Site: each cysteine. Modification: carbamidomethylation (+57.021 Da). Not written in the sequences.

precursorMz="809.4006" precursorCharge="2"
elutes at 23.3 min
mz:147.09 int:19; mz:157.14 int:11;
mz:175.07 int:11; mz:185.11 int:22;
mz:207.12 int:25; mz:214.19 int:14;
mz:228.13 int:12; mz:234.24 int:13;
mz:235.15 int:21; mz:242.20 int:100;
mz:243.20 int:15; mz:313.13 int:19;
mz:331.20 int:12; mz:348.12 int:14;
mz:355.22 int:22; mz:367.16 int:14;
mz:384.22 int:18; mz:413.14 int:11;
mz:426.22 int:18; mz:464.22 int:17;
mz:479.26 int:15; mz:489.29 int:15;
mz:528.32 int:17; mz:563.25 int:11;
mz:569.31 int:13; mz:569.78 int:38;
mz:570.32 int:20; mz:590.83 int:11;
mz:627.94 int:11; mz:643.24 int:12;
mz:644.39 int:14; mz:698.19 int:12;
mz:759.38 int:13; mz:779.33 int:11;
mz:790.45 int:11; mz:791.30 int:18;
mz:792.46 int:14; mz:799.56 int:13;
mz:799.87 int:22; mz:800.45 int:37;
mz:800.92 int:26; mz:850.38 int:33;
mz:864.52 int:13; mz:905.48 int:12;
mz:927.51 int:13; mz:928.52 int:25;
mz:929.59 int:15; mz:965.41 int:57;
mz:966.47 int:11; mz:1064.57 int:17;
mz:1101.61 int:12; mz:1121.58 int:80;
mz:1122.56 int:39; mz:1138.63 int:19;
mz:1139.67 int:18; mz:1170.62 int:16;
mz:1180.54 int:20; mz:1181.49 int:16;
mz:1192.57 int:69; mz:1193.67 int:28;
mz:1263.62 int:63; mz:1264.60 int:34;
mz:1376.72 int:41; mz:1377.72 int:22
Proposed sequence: IQIAAGVDASEVECR
Confidence: 99%
Mods: only the fixed ones | Share of listed intensity explained: 53% | Bond coverage: 11 of 14 | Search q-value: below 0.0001 | Protein match: Periplasmic ligand-binding sensor protein (Nmar_0363, A9A475) | Species: Nitrosopumilus maritimus
Peak assignments:
mz,ion
175.07,y1 +R
464.22,y3 +EC
563.25,y4 +V
779.33,y6 +SE
850.38,y7 +A
965.41,y8 +D
1064.57,y9 +V
1121.58,y10 +G
1192.57,y11 +A
1263.62,y12 +A
1376.72,y13 +I
242.20,b2 +IQ
355.22,b3 +I
426.22,b4 +A
157.14,y1-H2O
479.26,b5-H2O
214.19,a2
800.45,prec-H2O²⁺
966.47,y8 isotope
1122.56,y10 isotope
1193.67,y11 isotope
1264.60,y12 isotope
1377.72,y13 isotope

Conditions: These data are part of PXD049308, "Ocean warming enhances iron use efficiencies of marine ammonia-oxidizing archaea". Source species: Nitrosopumilus maritimus SCM1. Digested with trypsin. These spectra were measured on Orbitrap Fusion. MS2 resolution: low (0.5 m/z tolerance).